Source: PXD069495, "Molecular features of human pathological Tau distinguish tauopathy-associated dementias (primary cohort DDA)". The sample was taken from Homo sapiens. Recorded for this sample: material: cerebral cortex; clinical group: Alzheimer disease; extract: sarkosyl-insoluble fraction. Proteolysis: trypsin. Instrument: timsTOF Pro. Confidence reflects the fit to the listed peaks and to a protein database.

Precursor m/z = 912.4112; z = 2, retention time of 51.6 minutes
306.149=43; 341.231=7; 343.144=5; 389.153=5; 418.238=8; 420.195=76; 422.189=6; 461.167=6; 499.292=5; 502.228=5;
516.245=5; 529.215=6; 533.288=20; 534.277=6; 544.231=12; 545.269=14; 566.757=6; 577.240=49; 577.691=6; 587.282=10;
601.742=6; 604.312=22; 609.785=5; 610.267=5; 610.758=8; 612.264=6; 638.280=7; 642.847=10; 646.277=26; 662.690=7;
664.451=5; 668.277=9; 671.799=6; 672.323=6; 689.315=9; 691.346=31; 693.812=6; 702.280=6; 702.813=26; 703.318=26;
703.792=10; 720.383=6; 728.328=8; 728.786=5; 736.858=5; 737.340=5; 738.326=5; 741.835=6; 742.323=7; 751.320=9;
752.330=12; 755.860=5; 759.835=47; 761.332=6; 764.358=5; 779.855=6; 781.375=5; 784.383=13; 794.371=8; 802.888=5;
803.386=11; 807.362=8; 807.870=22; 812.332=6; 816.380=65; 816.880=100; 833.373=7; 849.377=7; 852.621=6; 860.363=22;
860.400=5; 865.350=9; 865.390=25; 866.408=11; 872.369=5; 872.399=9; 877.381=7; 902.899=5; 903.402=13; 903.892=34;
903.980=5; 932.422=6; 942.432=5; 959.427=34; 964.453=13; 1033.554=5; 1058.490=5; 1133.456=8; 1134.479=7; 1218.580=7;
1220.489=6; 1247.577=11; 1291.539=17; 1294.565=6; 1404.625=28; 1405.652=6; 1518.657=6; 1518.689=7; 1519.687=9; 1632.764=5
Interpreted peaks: y2 +LC(+71.04) (306.15); y3 +N (420.20); y5 +AL (604.31); y6 +S (691.35); y7 +C(+71.04) (865.39); y8 +V (964.45); y11 +PGE (1247.58); b5 (577.24); b8 +PGE (860.36); b9 +V (959.43); b10 +C(+71.04) (1133.46); b11 +S (1220.49); b11(2+) (610.76); b12 +A (1291.54); b12(2+) (646.28); b13 +L (1404.63); b13(2+) (702.81); b14 +N (1518.66); b14(2+) (759.84); b15(2+) +L (816.38); y4-17 (516.25); y5-17 (587.28); y13-18(2+) (736.86); y13-17(2+) (737.34); b11-18(2+) (601.74); b13-18(2+) (693.81); b14-17(2+) (751.32); b15-18(2+) (807.36); b15-17(2+) (807.87); parent-18(2+) (903.40); parent-17(2+) (903.89); b13(2+)+i (703.32); b15(2+)+i (816.88)
Suggested sequence: GEM(+15.99)SRPGEVC(+71.04)SALNLC(+71.04)
Estimated probability: 0.95
Monoisotopic mass: 1822.8012 Da; Share of listed intensity explained: 63%; Bond coverage: 9 of 15; From protein: Prosaposin (PSAP, P07602); Position in protein: 123-138; Precursor neutral mass: 1822.808 Da